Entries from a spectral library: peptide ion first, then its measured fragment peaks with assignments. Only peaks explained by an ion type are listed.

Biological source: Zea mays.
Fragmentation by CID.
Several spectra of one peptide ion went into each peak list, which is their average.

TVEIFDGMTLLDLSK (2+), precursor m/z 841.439
1352.681 (26%) [y12] 1239.615 (76%) [y11] 1092.557 (31%) [y10] 977.521 (45%) [y9] 789.457 (96%) [y7]
741.369 (22%) [y13^2] 688.406 (20%) [y6] 687.323 (17%) [b6-18] 575.332 (21%) [y5] 462.251 (18%) [y4]
443.240 (65%) [b4] 415.247 (25%) [a4] 330.161 (100%) [b3]
Match probability: 99%

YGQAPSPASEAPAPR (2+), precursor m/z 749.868
1156.526 (8%) [b12] 1150.574 (25%) [y12] 1079.529 (100%) [y11] 1059.463 (8%) [b11] 988.428 (11%) [b10]
895.455 (25%) [y9] 772.368 (5%) [b8] 755.328 (6%) [b8-17] 741.338 (17%) [prec-17^2] 727.363 (13%) [y7]
639.814 (13%) [y13^2] 604.265 (10%) [b6] 575.785 (36%) [y12^2] 420.182 (58%) [b4] 392.187 (9%) [a4]
349.148 (41%) [b3] 321.150 (17%) [a3]
Match probability: 99%

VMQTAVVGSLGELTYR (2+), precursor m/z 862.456
1365.729 (11%) [y13] 1264.674 (19%) [y12] 1193.640 (53%) [y11] 1094.571 (100%) [y10] 995.504 (96%) [y9]
978.475 (11%) [y9-17] 939.489 (26%) [y8+i] 938.484 (24%) [y8] 853.942 (16%) [prec-17^2] 851.448 (16%) [y7]
786.403 (7%) [b8] 738.369 (50%) [y6] 729.390 (15%) [b7] 681.346 (11%) [y5] 630.319 (43%) [b6]
612.309 (11%) [b6-18] 602.326 (13%) [a6] 531.248 (34%) [b5] 513.242 (29%) [b5-18] 503.256 (19%) [a5]
460.217 (14%) [b4] 359.167 (19%) [b3]
Match probability: 99%